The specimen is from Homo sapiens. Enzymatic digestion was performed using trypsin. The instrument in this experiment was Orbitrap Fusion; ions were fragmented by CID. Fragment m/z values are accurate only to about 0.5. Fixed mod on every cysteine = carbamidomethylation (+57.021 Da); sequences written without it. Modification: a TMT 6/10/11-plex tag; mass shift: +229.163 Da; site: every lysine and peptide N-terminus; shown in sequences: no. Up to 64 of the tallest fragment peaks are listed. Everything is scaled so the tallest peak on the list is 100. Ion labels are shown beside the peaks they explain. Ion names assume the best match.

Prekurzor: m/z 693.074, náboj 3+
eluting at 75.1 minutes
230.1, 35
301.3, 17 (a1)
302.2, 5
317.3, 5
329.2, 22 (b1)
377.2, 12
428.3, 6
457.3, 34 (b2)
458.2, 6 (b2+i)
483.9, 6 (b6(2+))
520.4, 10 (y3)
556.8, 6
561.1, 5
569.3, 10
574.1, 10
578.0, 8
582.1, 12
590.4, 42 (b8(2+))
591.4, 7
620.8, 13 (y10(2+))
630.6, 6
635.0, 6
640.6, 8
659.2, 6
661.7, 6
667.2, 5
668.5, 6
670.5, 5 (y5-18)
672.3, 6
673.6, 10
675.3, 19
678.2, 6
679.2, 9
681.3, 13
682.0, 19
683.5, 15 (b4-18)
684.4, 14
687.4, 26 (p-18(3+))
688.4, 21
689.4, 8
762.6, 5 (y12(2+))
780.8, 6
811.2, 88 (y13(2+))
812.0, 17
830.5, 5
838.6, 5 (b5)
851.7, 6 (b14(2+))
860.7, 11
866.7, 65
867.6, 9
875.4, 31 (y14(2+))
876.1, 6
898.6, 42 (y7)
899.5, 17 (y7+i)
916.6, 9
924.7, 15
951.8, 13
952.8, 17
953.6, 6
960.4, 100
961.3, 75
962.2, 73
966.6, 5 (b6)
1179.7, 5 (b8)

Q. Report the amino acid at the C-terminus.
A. K = lysine.

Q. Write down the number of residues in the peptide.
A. 15 residues in total.

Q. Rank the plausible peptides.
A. VQPFHQGRPLPASGK
Estimated confidence: confident, 99%

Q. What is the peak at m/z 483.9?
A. m/z 483.9, ion b6(2+), the first 6 residues (VQPFHQ), charge 2+.